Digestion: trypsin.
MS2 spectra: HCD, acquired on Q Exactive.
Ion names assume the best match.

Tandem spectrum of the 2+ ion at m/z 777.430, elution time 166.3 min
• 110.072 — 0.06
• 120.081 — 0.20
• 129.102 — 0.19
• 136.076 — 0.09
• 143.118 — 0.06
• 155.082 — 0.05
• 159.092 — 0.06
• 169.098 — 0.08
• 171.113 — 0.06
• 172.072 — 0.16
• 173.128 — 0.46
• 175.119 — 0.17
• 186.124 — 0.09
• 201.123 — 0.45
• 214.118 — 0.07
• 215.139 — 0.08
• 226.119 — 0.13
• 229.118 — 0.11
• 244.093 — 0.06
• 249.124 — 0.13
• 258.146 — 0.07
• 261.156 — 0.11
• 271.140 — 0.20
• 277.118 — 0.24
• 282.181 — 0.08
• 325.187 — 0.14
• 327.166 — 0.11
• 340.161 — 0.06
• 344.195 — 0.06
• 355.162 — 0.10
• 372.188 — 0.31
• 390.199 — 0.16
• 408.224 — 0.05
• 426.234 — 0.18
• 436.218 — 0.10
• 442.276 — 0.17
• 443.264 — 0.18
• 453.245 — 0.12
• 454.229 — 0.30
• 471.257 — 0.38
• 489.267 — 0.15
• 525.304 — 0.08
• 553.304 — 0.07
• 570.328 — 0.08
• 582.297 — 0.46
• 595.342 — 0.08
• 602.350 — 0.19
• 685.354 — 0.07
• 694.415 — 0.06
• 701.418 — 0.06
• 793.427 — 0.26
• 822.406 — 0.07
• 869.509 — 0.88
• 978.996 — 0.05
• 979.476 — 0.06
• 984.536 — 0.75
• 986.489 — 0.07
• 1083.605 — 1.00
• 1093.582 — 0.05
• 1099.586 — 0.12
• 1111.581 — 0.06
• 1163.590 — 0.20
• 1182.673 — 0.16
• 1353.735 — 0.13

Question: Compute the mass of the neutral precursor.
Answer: 1552.845 Da. Working: subtract the proton mass 1.00728 from the m/z, then multiply by 2.

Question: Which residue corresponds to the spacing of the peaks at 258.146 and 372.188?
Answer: The match is asparagine (N): gap 114.042, residue mass 114.043.

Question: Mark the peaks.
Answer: 261.16 = y3+ +GGK, 489.27 = y5+ +ID, 602.35 = y6+ +I, 701.42 = y7+ +V, 869.51 = y9+ +PA, 984.54 = y10+ +D, 1083.61 = y11+ +V, 1182.67 = y12+ +V, 1353.74 = y14+ +GN, 201.12 = b2+ +SL, 258.15 = b3+ +G, 372.19 = b4+ +N, 471.26 = b5+ +V, 570.33 = b6+ +V, 685.35 = b7+ +D, 129.10 = y1-H2O+, 186.12 = y2-H2O+, 355.16 = b4-NH3+, 453.25 = b5-H2O+, 454.23 = b5-NH3+, 173.13 = a2+, 344.20 = a4+, 443.26 = a5+, 143.12 = int LG-CO, 169.10 = int PA, 171.11 = int LG, 172.07 = int GN, 214.12 = int NV, 229.12 = int ID, 271.14 = int GNV

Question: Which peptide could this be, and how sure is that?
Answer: SLGNVVDPAVIIDGGK (near certain, 99%)

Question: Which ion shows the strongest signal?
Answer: m/z 1083.605 is identified as y11+, representing the last 11 residues (VDPAVIIDGGK), charge 1+.